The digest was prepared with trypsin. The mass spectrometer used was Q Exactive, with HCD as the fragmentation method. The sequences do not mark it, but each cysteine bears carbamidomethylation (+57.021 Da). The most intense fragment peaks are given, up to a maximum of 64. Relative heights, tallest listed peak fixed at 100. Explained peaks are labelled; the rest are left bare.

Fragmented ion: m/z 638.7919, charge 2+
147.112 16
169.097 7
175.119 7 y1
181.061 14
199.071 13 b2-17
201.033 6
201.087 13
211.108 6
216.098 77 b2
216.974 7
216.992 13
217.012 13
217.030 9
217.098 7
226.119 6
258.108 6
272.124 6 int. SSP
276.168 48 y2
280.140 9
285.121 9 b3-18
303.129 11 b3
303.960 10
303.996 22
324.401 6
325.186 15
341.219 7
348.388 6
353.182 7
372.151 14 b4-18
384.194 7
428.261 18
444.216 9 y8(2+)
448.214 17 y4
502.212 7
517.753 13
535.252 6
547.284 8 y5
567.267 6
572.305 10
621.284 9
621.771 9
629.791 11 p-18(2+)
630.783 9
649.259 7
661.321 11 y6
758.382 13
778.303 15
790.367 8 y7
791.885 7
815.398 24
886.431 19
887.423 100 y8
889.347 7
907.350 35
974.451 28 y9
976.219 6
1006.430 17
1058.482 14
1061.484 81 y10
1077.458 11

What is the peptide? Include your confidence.
SQSSPENVGDTR (confidence 0.99)
Likely interfering peptide: GCGDAGGSADGPVR, 2+, precursor 638.27. Ions: 428.261 = y4, 758.382 = y8, 815.398 = y9, 886.431 = y10, 1058.482 = y12